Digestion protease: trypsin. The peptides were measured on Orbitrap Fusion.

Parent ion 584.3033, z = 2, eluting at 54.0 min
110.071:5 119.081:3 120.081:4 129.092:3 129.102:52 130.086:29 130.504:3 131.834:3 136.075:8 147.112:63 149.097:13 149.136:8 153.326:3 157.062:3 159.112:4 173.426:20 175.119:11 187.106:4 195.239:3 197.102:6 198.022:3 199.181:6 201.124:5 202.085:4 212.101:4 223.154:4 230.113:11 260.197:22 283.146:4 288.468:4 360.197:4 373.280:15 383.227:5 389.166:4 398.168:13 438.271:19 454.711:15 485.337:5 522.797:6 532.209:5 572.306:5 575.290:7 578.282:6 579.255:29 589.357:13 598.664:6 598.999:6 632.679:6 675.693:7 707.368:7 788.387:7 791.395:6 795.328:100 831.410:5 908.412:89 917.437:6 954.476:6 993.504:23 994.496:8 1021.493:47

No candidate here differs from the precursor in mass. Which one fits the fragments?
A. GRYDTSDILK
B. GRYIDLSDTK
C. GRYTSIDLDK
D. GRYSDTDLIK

D

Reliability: firm
Peak assignments:
ion	m/z
y1-H2O	129.10
y1-NH3	130.09
Y immonium	136.08
y1	147.11
b2-NH3	197.10
y2	260.20
y3	373.28
b7-H2O++	389.17
b7++	398.17
b8++	454.71
precursor-H2O++	575.29
b5	579.26
y5	589.36
b7	795.33
b8	908.41
y8	954.48
a9	993.50
b9	1021.49